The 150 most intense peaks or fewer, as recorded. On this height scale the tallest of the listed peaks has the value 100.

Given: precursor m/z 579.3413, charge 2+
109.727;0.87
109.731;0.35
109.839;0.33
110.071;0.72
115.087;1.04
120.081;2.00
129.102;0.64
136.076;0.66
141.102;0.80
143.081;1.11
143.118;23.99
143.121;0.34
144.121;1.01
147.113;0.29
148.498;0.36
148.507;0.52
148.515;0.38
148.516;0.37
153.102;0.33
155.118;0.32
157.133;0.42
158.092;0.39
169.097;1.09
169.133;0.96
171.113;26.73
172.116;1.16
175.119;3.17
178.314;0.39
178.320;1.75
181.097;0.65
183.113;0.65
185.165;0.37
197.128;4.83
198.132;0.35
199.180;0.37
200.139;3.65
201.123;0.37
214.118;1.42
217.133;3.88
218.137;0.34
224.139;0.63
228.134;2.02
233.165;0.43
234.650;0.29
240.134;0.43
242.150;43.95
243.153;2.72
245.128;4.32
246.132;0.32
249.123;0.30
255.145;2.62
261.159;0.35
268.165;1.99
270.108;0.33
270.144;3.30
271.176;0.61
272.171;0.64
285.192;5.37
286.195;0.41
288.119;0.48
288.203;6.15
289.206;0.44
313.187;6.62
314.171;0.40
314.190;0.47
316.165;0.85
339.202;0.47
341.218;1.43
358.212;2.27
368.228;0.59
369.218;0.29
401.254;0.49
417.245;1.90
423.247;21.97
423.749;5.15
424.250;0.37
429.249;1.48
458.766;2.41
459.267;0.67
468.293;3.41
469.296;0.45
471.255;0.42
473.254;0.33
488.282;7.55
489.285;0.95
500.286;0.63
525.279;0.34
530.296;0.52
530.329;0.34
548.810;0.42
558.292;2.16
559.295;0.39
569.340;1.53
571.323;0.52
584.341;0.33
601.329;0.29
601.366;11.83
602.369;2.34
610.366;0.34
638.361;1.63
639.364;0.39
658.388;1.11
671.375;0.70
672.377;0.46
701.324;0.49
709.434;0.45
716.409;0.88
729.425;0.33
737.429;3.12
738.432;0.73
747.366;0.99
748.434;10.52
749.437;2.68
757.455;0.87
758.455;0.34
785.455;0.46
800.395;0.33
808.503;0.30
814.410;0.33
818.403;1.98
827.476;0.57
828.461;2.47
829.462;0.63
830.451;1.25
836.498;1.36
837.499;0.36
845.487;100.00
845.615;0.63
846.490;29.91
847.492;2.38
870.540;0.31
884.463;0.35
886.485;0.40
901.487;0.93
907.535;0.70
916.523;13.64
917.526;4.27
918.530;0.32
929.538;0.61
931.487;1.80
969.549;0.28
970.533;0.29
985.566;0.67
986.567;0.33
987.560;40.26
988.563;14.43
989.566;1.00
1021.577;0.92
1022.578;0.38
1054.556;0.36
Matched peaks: y1+ +R (175.119), y2+ +L (288.203), y3+ +E (417.245), y4+ +A (488.282), y5+ +L (601.366), y6+ +F (748.434), y7+ +P (845.487), y7++ (423.247), y8+ +A (916.523), y8++ (458.766), y9+ +A (987.560), b2+ +AV (171.113), b3+ +A (242.150), b4+ +A (313.187), y1-NH3+ (158.092), y2-NH3+ (271.176), y4-NH3+ (471.255), y5-NH3+ (584.341), y7-H2O+ (827.476), y7-NH3+ (828.461), y9-H2O+ (969.549), y9-NH3+ (970.533), b2-H2O+ (153.102), b3-H2O+ (224.139), a2+ (143.118), a4+ (285.192), int(AA-CO) (115.087), int(AP-CO) (141.102), int(AA) (143.081), int(AP) (169.097), int(PF-CO) (217.133), int(FL-CO) (233.165), int(AAP) (240.134), int(PF) (245.128), int(FL) (261.159), int(LAE) (314.171), int(APF) (316.165), int(VAAP) (339.202), int(PFL) (358.212), int(APFL) (429.249), int(PFLAE) (558.292), int(PFLAEL) (671.375), imm(F) (120.081), a2+ M+1 (144.121), b2+ M+1 (172.116), int(PF-CO) M+1 (218.137), b3+ M+1 (243.153), int(PF) M+1 (246.132), a4+ M+1 (286.195), y2+ M+1 (289.206), b4+ M+1 (314.190), y7++ M+1 (423.749), y7++ M+2 (424.250), y8++ M+1 (459.267), y4+ M+1 (489.285), int(PFLAE) M+1 (559.295), y5+ M+1 (602.369), int(PFLAEL) M+1 (672.377), y6+ M+1 (749.437), y7-NH3+ M+1 (829.462), y7+ M+1 (846.490), y7+ M+2 (847.492), y8+ M+1 (917.526), y8+ M+2 (918.530), y9+ M+1 (988.563), y9+ M+2 (989.566)
Suggested sequence: AVAAPFLAELR
Confidence in the match: 0.90
Precursor mass error: +6.6 ppm | Matched intensity: 86% | Bond coverage: 9 of 10 | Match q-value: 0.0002 | Observed mass: 1156.668 Da | Order not fixed by the main ion series: A1-V2

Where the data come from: Conditions of this sample: organism: Homo sapiens; method: Orbitrap Fusion Lumos, trypsin digest, EThcD. The protease used was trypsin. The method of fragmentation was HCD.